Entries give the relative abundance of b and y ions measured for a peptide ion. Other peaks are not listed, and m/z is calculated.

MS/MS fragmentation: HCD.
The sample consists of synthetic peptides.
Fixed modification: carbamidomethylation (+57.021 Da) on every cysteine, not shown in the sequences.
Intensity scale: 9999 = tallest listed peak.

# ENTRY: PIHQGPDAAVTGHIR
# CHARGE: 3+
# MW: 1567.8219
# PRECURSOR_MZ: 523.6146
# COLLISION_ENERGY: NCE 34
# peak_mz,INTENSITY,annotation
175.119,2217,y1
213.135,493,y3++
241.645,376,y4++
288.203,822,y2
292.169,1514,y5++
341.703,441,y6++
348.203,740,b3
373.185,2666,b7++
377.222,506,y7++
408.704,2361,b8++
425.262,733,y3
444.222,821,b9++
476.262,651,b4
482.283,4155,y4
533.283,729,b5
544.280,241,b11++
583.331,9999,y5
679.850,214,y13++
682.399,4309,y6
745.363,1063,b7
753.437,1544,y7
816.400,1844,b8
824.474,837,y8
887.437,3484,b9
939.501,326,y9
986.505,505,b10
1036.553,250,y10
1093.575,550,y11
//

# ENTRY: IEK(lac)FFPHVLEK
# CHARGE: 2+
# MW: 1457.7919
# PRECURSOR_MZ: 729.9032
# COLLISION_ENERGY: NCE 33
# peak_mz,INTENSITY,annotation
147.113,4799,y1
243.134,2949,b2
276.155,1377,y2
313.187,772,y5++
389.239,2082,y3
443.250,4851,b3
488.308,1078,y4
608.840,1587,y9++
625.367,2258,y5
722.420,9999,y6
869.488,4397,y7
1016.556,7055,y8
1216.672,3188,y9
1345.715,1140,y10
//

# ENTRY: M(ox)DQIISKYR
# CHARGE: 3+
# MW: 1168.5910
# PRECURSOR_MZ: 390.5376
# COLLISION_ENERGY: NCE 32
# peak_mz,INTENSITY,annotation
175.119,3300,y1
233.642,400,y3++
263.070,400,b2
277.158,1899,y4++
333.700,1600,y5++
338.182,5097,y2
390.242,500,y6++
391.128,1400,b3
466.277,2400,y3
504.212,300,b4
511.785,300,y8++
553.309,9999,y4
666.393,2800,y5
779.477,700,y6
//

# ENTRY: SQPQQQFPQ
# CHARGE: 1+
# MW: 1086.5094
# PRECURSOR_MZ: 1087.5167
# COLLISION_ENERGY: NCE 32
# peak_mz,INTENSITY,annotation
147.076,800,y1
216.098,2500,b2
244.129,9999,y2
313.151,600,b3
391.198,4199,y3
441.209,1300,b4
519.256,700,y4
569.268,1899,b5
647.315,600,y5
697.326,3200,b6
844.395,4099,b7
872.426,4299,y7
//

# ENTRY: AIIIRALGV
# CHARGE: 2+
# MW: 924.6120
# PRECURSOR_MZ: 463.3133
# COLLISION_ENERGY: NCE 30
# peak_mz,INTENSITY,annotation
118.086,400,y1
175.108,1100,y2
185.128,2800,b2
298.213,600,b3
371.253,1000,y7++
515.330,1400,y5
567.398,800,b5
628.414,4399,y6
638.435,400,b6
741.498,9999,y7
751.519,1000,b7
808.540,400,b8
854.582,100,y8
//